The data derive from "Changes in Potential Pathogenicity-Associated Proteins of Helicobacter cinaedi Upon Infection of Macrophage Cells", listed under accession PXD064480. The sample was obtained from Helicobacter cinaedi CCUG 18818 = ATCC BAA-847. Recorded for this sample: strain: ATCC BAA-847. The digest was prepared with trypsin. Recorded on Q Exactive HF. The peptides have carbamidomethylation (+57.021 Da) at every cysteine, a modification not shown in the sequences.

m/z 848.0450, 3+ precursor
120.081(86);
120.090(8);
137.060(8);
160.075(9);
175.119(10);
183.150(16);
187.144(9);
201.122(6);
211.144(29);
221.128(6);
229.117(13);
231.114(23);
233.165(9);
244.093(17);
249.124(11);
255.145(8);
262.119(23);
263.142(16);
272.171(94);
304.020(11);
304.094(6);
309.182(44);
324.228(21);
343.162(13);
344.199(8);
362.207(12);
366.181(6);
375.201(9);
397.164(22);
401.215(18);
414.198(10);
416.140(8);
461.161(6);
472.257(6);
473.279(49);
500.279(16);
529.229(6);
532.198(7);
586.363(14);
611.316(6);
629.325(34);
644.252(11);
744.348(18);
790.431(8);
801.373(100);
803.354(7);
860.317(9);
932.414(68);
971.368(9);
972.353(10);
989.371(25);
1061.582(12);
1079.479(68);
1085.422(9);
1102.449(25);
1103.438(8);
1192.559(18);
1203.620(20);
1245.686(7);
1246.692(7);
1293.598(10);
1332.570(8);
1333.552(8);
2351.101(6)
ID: IDNDADTDEIFTLFMGDEVEPR
How sure: confident, 98%
PTMs: none | Theoretical neutral mass: 2541.1217 Da | Intensity explained: 65% | Cleavages seen: 18 of 21 | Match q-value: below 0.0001 | From protein: DNA gyrase subunit B (gyrB, A0AAI8QI99) | Residues: 735-756 | Residues whose order the peaks leave open: I1-D2, D4-A5, T7-D8
Identified fragments: 175.119 is y1; 272.171 is y2; 401.215 is y3; 500.279 is y4; 629.325 is y5; 744.348 is y6; 801.373 is y7; 932.414 is y8; 1079.479 is y9; 1192.559 is y10; 1293.598 is y11; 229.117 is b2; 343.162 is b3; 529.229 is b5; 644.252 is b6; 860.317 is b8; 989.371 is b9; 1102.449 is b10; 255.145 is y2-NH3; 611.316 is y5-H2O; 971.368 is b9-H2O; 972.353 is b9-NH3; 1085.422 is b10-NH3; 1332.570 is b12-H2O; 1333.552 is b12-NH3; 201.122 is a2; 221.128 is internal FT-CO; 231.114 is internal FT-H2O; 249.124 is internal FT; 304.094 is internal MGD; 344.199 is internal IFT-H2O; 362.207 is internal IFT; 416.140 is internal DNDA; 120.081 is imm(F)